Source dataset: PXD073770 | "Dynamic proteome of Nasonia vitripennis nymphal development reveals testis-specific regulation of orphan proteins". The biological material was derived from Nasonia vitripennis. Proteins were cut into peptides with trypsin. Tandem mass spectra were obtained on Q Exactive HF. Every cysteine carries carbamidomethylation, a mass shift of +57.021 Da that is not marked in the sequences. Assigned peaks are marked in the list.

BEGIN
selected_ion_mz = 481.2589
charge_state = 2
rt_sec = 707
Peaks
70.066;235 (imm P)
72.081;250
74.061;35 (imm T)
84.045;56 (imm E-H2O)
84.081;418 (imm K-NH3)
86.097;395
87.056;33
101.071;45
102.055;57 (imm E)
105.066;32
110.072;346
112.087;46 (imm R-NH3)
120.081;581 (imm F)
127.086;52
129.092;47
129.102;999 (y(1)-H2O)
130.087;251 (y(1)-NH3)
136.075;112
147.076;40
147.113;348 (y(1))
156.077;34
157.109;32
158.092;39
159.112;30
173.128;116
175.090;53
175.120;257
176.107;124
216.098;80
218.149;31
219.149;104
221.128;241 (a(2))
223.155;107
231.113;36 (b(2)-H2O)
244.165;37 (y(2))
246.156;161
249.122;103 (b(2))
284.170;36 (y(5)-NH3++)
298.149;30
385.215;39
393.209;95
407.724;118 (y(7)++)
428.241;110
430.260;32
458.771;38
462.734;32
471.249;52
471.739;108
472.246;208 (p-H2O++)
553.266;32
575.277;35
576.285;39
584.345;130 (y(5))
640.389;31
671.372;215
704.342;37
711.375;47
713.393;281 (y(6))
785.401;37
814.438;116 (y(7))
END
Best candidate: FTESRPPK
Confidence: 0.99
Mods: none
Chemical formula: C43H68N12O13
Precursor error: +0.4 ppm
Share of listed intensity explained: 55%
Cleavages seen: 5 of 7
Organism: Nasonia vitripennis
Precursor neutral mass: 960.503 Da
Order taken from the database: S4-P6